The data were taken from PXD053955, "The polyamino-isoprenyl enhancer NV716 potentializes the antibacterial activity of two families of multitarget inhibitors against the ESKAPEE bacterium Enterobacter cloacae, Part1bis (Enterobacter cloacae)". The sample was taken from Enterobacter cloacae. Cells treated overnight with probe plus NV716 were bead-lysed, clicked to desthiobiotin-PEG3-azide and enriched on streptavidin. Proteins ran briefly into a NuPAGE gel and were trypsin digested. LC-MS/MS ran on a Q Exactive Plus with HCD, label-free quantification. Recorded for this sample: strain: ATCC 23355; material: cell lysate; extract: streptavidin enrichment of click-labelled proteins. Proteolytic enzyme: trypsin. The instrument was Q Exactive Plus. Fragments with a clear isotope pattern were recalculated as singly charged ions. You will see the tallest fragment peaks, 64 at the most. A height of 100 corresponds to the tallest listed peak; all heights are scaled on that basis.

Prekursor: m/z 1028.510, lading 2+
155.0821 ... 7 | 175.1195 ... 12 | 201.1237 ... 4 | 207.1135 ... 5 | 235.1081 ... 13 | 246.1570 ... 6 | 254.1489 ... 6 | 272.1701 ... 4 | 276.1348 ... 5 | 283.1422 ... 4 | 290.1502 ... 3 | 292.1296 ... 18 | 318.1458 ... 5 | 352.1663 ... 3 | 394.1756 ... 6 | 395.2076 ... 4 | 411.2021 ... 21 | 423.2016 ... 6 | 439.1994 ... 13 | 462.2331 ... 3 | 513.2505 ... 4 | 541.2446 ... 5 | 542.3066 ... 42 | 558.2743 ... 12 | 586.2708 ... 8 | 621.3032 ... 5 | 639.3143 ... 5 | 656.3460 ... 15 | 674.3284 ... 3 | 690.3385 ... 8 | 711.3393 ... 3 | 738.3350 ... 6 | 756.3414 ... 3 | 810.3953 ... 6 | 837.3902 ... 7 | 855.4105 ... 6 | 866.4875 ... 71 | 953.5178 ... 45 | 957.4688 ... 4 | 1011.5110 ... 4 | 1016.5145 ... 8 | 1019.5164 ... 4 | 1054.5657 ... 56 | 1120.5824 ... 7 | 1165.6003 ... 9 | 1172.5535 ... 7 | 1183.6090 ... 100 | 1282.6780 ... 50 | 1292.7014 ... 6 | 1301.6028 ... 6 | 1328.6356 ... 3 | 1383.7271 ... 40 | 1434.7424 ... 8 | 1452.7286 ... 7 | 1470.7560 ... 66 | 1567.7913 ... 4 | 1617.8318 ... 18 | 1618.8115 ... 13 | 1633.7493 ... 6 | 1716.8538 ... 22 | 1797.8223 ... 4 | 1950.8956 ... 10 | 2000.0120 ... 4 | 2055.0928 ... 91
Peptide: YAGFFSTVETSPLNPAQAR (confidence 0.99)
Calculated mass: 2055.0062 Da; Share of listed intensity explained: 68%; Bonds covered: 14 of 18; Protein: DNA 3'-5' helicase (helD, A0A7H8UII8); Location: 185-203; Species: Enterobacter cloacae; Residues the ladder does not order: Y1-A2, P12-L13, P15-Q17
Labelled peaks: y(1) +R = 175.12, y(2) +A = 246.16, y(5) +PAQ = 542.31, y(6) +N = 656.35, y(8) +PL = 866.49, y(9) +S = 953.52, y(10) +T = 1054.57, y(11) +E = 1183.61, y(12) +V = 1282.68, y(13) +T = 1383.73, y(14) +S = 1470.76, y(15) +F = 1617.83, b(2) +YA = 235.11, b(3) +G = 292.13, b(4) +F = 439.20, b(5) +F = 586.27, y(11)-H2O = 1165.60, b(7)-H2O = 756.34, b(8)-H2O = 855.41, a(2) = 207.11, a(4) = 411.20, a(5) = 558.27, prec-H2O(2+) = 1019.52, internal TV = 201.12, internal AGF = 276.13, internal NPA = 283.14, internal GFF = 352.17, internal AGFF = 423.20